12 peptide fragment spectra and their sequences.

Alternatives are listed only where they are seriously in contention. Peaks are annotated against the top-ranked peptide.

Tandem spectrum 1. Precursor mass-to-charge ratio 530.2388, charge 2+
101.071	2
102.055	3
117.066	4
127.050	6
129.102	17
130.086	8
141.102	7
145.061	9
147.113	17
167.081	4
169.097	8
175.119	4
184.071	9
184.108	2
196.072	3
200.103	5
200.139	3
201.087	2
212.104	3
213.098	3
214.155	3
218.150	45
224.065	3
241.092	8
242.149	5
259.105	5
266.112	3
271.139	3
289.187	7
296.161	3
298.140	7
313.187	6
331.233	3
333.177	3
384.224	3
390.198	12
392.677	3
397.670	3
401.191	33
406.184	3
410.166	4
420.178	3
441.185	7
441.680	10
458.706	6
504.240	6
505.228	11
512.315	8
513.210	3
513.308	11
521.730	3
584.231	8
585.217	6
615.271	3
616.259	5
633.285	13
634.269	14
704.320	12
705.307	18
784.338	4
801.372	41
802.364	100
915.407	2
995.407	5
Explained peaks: 147.113 (y1) | 218.150 (y2) | 333.177 (y3) | 390.198 (y4) | 504.240 (y5) | 633.285 (y6) | 704.320 (y7) | 801.372 (y8) | 401.191 (y8^2) | 915.407 (y9) | 145.061 (b2) | 259.105 (b3) | 129.102 (y1-18) | 130.086 (y1-17) | 200.139 (y2-18) | 615.271 (y6-18) | 616.259 (y6-17) | 392.677 (y8-17^2) | 127.050 (b2-18) | 241.092 (b3-18) | 410.166 (b5-17) | 117.066 (a2) | 521.730 (p-17^2) | 141.102 (PA-28 internal) | 169.097 (PA internal) | 184.108 (NP-28 internal) | 201.087 (AE internal) | 212.104 (NP internal) | 298.140 (PAE internal) | 584.231 (PAENGD internal) | 102.055 (E immonium)
Peptide matches:
- GSNPAENGDAK: confident

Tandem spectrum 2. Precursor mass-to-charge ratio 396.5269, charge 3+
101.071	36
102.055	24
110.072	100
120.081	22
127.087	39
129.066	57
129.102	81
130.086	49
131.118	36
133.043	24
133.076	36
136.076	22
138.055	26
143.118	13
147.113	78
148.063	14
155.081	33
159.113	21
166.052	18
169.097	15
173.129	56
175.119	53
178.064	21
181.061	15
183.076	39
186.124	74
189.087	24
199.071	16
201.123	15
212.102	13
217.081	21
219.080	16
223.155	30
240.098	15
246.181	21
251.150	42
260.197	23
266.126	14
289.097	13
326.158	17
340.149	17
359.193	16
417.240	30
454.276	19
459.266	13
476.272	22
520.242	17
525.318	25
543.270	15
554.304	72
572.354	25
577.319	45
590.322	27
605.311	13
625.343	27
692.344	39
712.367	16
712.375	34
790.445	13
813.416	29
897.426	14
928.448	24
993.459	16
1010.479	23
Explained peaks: 147.113 (y1) | 260.197 (y2) | 454.276 (y4) | 525.318 (y5) | 129.102 (y1-18) | 130.086 (y1-17) | 897.426 (y8-17) | 1010.479 (y9-64) | 101.071 (Q immonium) | 110.072 (H immonium) | 133.043 (C(cam) immonium)
Peptide matches:
- LC(cam)QNM(ox)AGHLK: fairly confident

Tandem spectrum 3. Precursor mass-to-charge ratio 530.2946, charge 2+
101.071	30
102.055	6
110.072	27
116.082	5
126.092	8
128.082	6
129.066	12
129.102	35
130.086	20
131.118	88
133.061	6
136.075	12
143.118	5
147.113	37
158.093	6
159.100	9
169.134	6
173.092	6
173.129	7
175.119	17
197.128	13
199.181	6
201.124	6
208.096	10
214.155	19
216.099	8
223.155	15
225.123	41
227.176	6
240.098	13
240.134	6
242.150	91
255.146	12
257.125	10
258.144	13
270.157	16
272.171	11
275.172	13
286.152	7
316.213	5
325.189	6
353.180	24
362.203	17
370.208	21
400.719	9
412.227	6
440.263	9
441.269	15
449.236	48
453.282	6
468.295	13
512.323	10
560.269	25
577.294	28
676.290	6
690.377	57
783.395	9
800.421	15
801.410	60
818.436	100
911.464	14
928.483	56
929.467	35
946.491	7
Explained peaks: 147.113 (y1) | 275.172 (y2) | 362.203 (y3) | 449.236 (y4) | 225.123 (y4^2) | 577.294 (y5) | 690.377 (y6) | 818.436 (y7) | 946.491 (y8) | 242.150 (b2) | 370.208 (b3) | 129.102 (y1-18) | 130.086 (y1-17) | 258.144 (y2-17) | 560.269 (y5-17) | 800.421 (y7-18) | 801.410 (y7-17) | 400.719 (y7-18^2) | 928.483 (y8-18) | 929.467 (y8-17) | 353.180 (b3-17) | 214.155 (a2) | 216.099 (QS internal) | 257.125 (QQ internal) | 101.071 (Q immonium)
Peptide matches:
- LQQLQSSQK: confident

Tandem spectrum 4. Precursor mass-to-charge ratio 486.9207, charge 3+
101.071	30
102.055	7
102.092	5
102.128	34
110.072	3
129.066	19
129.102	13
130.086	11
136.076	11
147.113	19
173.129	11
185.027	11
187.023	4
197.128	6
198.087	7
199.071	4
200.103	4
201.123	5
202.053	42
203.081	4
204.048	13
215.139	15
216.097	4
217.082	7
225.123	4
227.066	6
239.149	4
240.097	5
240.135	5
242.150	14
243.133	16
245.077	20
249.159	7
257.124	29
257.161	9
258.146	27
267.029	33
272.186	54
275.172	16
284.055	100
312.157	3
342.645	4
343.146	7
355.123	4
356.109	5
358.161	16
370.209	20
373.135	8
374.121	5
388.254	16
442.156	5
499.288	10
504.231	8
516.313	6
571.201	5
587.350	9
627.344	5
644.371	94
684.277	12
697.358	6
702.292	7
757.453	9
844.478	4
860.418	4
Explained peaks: 147.113 (y1) | 275.172 (y2) | 388.254 (y3) | 516.313 (y4) | 587.350 (y5) | 644.371 (y6) | 757.453 (y7) | 243.133 (b2) | 358.161 (b3) | 702.292 (b6) | 129.102 (y1-18) | 130.086 (y1-17) | 257.161 (y2-18) | 258.146 (y2-17) | 499.288 (y4-17) | 627.344 (y6-17) | 225.123 (b2-18) | 684.277 (b6-18) | 215.139 (a2) | 242.150 (LGA internal) | 257.124 (GAQ internal) | 355.123 (DEQ-18 internal) | 356.109 (EDE-18 internal) | 370.209 (QLQ internal) | 373.135 (DEQ internal) | 374.121 (EDE internal) | 101.071 (Q immonium) | 102.055 (E immonium)
Peptide matches:
- IEDEQSLGAQLQK: confident

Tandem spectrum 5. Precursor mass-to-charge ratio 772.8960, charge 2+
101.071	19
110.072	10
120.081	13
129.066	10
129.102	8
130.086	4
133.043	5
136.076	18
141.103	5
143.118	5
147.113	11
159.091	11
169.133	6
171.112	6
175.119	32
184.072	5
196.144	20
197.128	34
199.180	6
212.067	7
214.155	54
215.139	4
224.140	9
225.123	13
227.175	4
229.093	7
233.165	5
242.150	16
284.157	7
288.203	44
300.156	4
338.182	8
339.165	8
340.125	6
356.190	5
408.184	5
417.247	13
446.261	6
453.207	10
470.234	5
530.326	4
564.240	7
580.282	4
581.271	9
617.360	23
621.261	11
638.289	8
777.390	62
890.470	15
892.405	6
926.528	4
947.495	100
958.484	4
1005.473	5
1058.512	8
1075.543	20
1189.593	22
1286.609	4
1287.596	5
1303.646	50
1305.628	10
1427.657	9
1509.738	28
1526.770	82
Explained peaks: 175.119 (y1) | 288.203 (y2) | 417.247 (y3) | 530.326 (y4) | 617.360 (y5) | 777.390 (y6) | 890.470 (y7) | 947.495 (y8) | 1075.543 (y9) | 1189.593 (y10) | 1303.646 (y11) | 242.150 (b2) | 356.190 (b3) | 470.234 (b4) | 1058.512 (y9-17) | 1286.609 (y11-17) | 224.140 (b2-18) | 225.123 (b2-17) | 338.182 (b3-18) | 339.165 (b3-17) | 453.207 (b4-17) | 580.282 (b5-18) | 581.271 (b5-17) | 638.289 (b6-17) | 101.071 (a1) | 214.155 (a2) | 143.118 (GI-28 internal) | 171.112 (GI internal) | 229.093 (NN internal) | 133.043 (C(cam) immonium)
Peptide matches:
- QINNQGIC(cam)SLEIR: confident

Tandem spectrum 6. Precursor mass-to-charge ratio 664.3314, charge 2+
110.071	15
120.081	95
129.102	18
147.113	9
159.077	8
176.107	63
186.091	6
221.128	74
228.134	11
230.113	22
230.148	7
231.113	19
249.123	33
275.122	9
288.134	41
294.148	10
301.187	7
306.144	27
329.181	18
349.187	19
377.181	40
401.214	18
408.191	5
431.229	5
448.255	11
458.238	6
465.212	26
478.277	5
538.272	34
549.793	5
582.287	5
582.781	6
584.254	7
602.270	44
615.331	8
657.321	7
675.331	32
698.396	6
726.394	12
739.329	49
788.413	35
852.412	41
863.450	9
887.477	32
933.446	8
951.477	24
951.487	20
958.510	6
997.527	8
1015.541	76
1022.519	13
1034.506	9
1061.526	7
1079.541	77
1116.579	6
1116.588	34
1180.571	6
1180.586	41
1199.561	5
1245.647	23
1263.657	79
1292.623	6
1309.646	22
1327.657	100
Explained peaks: 147.113 (y1) | 294.148 (y2) | 408.191 (y3) | 465.212 (y4) | 602.270 (y5) | 739.329 (y6) | 852.412 (y7) | 951.487 (y8) | 1022.519 (y9) | 1079.541 (y10) | 1180.586 (y11) | 249.123 (b2) | 306.144 (b3) | 377.181 (b4) | 726.394 (b7) | 863.450 (b8) | 1034.506 (b10) | 129.102 (y1-18) | 230.148 (y2-64) | 401.214 (y4-64) | 538.272 (y5-64) | 675.331 (y6-64) | 788.413 (y7-64) | 887.477 (y8-64) | 1015.541 (y10-64) | 1116.588 (y11-64) | 582.287 (y11-17^2) | 231.113 (b2-18) | 288.134 (b3-18) | 458.238 (b5-18) | 221.128 (a2) | 349.187 (a4) | 698.396 (a7) | 1327.657 (p) | 159.077 (TG internal) | 228.134 (GAV internal) | 230.113 (TGA internal) | 275.122 (HH internal) | 329.181 (TGAV internal) | 110.071 (H immonium) | 120.081 (F immonium)
Peptide matches:
- FTGAVLHHGNM(ox)K: confident

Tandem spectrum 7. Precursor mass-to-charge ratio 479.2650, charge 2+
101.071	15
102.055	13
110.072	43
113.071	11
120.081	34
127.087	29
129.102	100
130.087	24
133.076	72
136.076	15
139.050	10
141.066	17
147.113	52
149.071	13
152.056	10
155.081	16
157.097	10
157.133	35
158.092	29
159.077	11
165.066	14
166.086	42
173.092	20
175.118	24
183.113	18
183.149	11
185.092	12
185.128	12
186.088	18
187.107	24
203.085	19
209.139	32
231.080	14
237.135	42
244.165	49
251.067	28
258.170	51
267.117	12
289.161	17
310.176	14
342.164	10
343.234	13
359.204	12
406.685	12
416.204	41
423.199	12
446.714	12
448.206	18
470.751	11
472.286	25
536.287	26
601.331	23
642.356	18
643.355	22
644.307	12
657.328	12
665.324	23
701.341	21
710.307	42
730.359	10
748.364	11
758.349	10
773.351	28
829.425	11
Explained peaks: 147.113 (y1) | 244.165 (y2) | 472.286 (y4) | 601.331 (y5) | 730.359 (y6) | 829.425 (y7) | 129.102 (y1-18) | 130.087 (y1-17) | 470.751 (p-17^2) | 102.055 (E immonium)
Peptide matches:
- KVEEVEPK: fairly confident

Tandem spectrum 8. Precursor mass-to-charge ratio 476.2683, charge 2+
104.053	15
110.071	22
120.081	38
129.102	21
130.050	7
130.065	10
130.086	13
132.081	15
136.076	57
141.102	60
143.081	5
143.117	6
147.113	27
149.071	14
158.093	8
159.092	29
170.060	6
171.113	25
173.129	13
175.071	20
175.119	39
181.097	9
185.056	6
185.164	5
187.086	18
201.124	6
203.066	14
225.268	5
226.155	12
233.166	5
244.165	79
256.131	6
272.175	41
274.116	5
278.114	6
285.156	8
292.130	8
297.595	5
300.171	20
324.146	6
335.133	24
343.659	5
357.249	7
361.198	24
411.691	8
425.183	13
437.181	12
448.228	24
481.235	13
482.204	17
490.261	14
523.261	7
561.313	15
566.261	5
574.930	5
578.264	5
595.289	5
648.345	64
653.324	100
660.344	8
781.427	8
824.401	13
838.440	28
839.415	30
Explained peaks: 147.113 (y1) | 244.165 (y2) | 357.249 (y3) | 781.427 (y6) | 838.440 (y7) | 171.113 (b2) | 285.156 (b3) | 595.289 (b5) | 129.102 (y1-18) | 130.086 (y1-17) | 226.155 (y2-18) | 578.264 (b5-17) | 143.117 (a2) | 335.133 (GNY internal) | 425.183 (NYF internal) | 482.204 (GNYF internal) | 120.081 (F immonium) | 136.076 (Y immonium)
Peptide matches:
- IGNYFIPK: confident

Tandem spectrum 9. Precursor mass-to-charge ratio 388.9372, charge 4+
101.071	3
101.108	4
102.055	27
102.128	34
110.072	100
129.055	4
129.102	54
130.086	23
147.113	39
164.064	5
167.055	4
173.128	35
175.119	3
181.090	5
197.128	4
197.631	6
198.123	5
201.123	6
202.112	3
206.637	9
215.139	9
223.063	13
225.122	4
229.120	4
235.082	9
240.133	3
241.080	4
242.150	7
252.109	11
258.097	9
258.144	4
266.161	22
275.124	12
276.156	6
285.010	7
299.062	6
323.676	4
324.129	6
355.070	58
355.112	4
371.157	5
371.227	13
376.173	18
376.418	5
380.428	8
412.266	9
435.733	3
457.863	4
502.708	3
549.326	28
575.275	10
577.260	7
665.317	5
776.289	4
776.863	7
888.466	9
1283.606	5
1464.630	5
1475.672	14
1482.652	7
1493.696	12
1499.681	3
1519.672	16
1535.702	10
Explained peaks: 147.113 (y1) | 412.266 (y3) | 206.637 (y3^2) | 549.326 (y4) | 252.109 (b2) | 324.129 (b5^2) | 776.289 (b6) | 502.708 (b8^2) | 129.102 (y1-18) | 130.086 (y1-17) | 198.123 (y3-17^2) | 323.676 (y5-18^2) | 888.466 (y7-18) | 1283.606 (y10-18) | 235.082 (b2-17) | 371.157 (b3-18) | 776.863 (p^2) | 101.108 (K immonium) | 102.055 (E immonium) | 110.072 (H immonium)
Peptide matches:
- NHHEEEIDHHKK: confident

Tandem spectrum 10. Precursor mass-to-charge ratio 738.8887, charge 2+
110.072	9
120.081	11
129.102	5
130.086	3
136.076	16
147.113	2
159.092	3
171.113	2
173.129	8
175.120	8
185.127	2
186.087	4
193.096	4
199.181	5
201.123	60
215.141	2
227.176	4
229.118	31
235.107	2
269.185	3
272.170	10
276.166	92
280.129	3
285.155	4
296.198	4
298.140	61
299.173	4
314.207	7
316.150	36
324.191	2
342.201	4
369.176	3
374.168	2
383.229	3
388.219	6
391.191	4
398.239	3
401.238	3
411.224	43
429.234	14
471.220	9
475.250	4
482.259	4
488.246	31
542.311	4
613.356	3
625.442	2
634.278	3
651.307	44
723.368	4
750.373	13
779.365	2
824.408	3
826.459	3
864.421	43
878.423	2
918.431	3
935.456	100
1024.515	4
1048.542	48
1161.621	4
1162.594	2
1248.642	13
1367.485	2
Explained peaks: 175.120 (y1) | 276.166 (y2) | 391.191 (y3) | 488.246 (y4) | 651.307 (y5) | 750.373 (y6) | 864.421 (y7) | 935.456 (y8) | 1048.542 (y9) | 1161.621 (y10) | 1248.642 (y11) | 229.118 (b2) | 316.150 (b3) | 429.234 (b4) | 542.311 (b5) | 613.356 (b6) | 826.459 (b8) | 374.168 (y3-17) | 471.220 (y4-17) | 634.278 (y5-17) | 918.431 (y8-17) | 298.140 (b3-18) | 411.224 (b4-18) | 201.123 (a2) | 401.238 (a4) | 185.127 (IA internal) | 186.087 (AN internal) | 199.181 (LI-28 internal) | 227.176 (LI internal) | 285.155 (ANV internal) | 296.198 (ISL-18 internal) | 299.173 (IAN internal) | 314.207 (ISL internal) | 398.239 (IANV internal) | 136.076 (Y immonium)
Peptide matches:
- DISLIANVYPDTR: confident

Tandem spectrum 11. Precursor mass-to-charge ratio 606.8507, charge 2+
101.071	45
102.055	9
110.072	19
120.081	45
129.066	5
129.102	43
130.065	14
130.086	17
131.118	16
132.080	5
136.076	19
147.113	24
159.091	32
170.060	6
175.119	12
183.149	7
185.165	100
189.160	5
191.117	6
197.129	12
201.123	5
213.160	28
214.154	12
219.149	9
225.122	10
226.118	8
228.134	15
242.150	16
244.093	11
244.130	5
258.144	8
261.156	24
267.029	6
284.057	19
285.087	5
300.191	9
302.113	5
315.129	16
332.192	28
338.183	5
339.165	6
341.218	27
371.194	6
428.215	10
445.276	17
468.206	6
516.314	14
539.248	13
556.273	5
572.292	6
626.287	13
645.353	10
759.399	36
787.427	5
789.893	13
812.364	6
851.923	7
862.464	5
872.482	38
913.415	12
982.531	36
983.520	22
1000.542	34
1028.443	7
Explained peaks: 147.113 (y1) | 261.156 (y2) | 332.192 (y3) | 445.276 (y4) | 516.314 (y5) | 645.353 (y6) | 759.399 (y7) | 872.482 (y8) | 1000.542 (y9) | 213.160 (b2) | 341.218 (b3) | 129.102 (y1-18) | 130.086 (y1-17) | 244.130 (y2-17) | 371.194 (y7-18^2) | 982.531 (y9-18) | 983.520 (y9-17) | 185.165 (a2) | 214.154 (QL-28 internal) | 228.134 (VQ internal) | 242.150 (QL internal) | 244.093 (NE internal) | 315.129 (NEA internal) | 428.215 (LNEA internal) | 101.071 (Q immonium) | 102.055 (E immonium)
Peptide matches:
- LVQLNEALANK: confident

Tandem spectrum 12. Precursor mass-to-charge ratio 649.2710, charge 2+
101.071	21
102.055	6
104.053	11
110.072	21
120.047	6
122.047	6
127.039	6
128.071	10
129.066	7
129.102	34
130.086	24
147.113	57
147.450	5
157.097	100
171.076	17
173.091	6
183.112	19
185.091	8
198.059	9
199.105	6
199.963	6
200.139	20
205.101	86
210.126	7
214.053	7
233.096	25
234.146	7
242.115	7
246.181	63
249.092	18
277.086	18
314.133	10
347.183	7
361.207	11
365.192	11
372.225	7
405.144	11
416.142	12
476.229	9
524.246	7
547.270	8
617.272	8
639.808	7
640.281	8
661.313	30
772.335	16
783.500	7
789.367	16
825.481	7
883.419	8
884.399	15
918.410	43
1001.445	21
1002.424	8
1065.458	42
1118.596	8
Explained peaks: 147.113 (y1) | 246.181 (y2) | 361.207 (y3) | 476.229 (y4) | 547.270 (y5) | 661.313 (y6) | 789.367 (y7) | 918.410 (y8) | 1065.458 (y9) | 233.096 (b2) | 129.102 (y1-18) | 130.086 (y1-17) | 772.335 (y7-17) | 1001.445 (y9-64) | 205.101 (a2) | 617.272 (p-64^2) | 249.092 (M(ox)E-28 internal) | 277.086 (M(ox)E internal) | 405.144 (M(ox)EQ internal) | 416.142 (NADD internal) | 101.071 (Q immonium) | 102.055 (E immonium) | 104.053 (M immonium)
Peptide matches:
- TMM(ox)EQNADDVK: confident

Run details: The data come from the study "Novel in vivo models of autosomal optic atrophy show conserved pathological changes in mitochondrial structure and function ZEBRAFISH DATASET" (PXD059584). The sample derives from Danio rerio. The study tests how loss of Opa1, the gene behind autosomal optic atrophy, affects mitochondrial proteins in vivo, using zebrafish opa1 crispant larvae. Heads of opa1 crispant and buffer-injected control larvae at about 123 hours post fertilisation were compared by label-free proteomics. The peptides come from proteins digested with trypsin. The instrument in this experiment was Q Exactive. Charge deconvolution was applied to those fragments whose charge was readable.